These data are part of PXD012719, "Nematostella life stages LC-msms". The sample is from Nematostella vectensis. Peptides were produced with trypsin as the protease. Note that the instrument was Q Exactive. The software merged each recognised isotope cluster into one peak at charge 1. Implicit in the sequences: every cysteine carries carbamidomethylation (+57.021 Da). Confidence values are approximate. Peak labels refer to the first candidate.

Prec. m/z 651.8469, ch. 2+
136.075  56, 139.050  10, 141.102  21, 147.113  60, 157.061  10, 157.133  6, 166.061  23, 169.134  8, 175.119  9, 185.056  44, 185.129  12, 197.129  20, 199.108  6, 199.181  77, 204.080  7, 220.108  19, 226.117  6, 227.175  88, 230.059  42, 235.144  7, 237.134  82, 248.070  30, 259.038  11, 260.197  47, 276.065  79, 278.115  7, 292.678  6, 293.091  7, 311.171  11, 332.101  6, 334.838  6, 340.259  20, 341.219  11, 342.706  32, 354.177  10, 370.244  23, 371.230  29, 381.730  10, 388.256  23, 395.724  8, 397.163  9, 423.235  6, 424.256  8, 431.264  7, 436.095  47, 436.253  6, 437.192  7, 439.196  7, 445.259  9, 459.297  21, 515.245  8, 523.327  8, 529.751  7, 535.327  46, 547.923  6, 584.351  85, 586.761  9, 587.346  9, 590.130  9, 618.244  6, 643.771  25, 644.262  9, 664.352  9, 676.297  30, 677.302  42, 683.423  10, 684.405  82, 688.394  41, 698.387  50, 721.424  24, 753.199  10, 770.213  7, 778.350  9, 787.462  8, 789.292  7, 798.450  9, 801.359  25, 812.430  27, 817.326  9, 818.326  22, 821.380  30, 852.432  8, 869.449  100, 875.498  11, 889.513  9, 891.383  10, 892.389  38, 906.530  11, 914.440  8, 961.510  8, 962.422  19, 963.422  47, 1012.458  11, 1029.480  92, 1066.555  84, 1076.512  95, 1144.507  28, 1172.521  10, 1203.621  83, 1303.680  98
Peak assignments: 136.08 = imm(Y), 147.11 = y1, 237.13 = b2, 371.23 = y3-H2O, 397.16 = b3, 445.26 = y7-NH3++, 801.36 = b6, 889.51 = y7-NH3, 906.53 = y7, 914.44 = b7, 1066.56 = y8, 1203.62 = y9
Candidate: VHCLYQLLEK
Confidence: 95%
Modified residues: only the fixed ones; Formula: C59H95N15O16S; Matched intensity: 18%; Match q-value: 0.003; From protein: Eukaryotic translation initiation factor 3 subunit A (v1g190699, A7SK48); Location: 395-404; Taxon: Nematostella vectensis; Precursor neutral mass: 1301.679 Da; Residues whose order the peaks leave open: L4-Q6, L8-E9